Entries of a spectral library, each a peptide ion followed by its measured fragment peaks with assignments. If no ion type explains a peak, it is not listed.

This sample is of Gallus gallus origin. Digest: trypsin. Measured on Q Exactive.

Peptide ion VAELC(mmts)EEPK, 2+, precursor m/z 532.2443
102.055  19 = imm E
143.117  88 = a_2
171.113  75 = b_2
244.164  100 = y_2
279.047  14 = int C(mmts)E
300.156  18 = b_3
355.193  30 = y_3-H2O
408.090  13 = int C(mmts)EE
521.173  9 = int ELC(mmts)E
651.248  36 = y_5
764.330  32 = y_6
875.364  8 = y_7-H2O
893.375  38 = y_7
964.413  37 = y_8
Conf.: 99%

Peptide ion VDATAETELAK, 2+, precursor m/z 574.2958
147.113  55 = y_1
187.106  93 = a_2
215.104  100 = b_2
218.150  19 = y_2
561.326  28 = y_5
690.367  31 = y_6
761.404  59 = y_7
862.451  43 = y_8
933.484  59 = y_9
1048.517  54 = y_10
Conf.: 99%

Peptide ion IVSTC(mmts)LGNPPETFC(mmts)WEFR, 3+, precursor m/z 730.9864
102.055  23 = imm E
120.081  100 = imm F
175.119  28 = y_1
213.158  25 = b_2
322.188  16 = y_2
637.311  17 = y_4
679.289  94 = y_10^2
786.308  13 = y_5
933.374  16 = y_6
1034.413  22 = y_7
1163.461  21 = y_8
1260.522  68 = y_9
1357.564  46 = y_10
Conf.: 99%

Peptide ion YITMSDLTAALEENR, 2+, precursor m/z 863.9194
136.076  100 = imm Y
175.119  14 = y_1
185.128  7 = int AL
249.160  87 = a_2
277.155  46 = b_2
289.161  17 = y_2
360.194  25 = b_3-H2O
378.203  32 = b_3
435.155  10 = int TMSD
547.245  17 = y_4
660.331  20 = y_5
731.367  32 = y_6
802.405  43 = y_7
903.453  64 = y_8
1016.537  37 = y_9
1131.565  33 = y_10
1218.597  79 = y_11
1349.636  34 = y_12
1450.686  69 = y_13
Conf.: 99%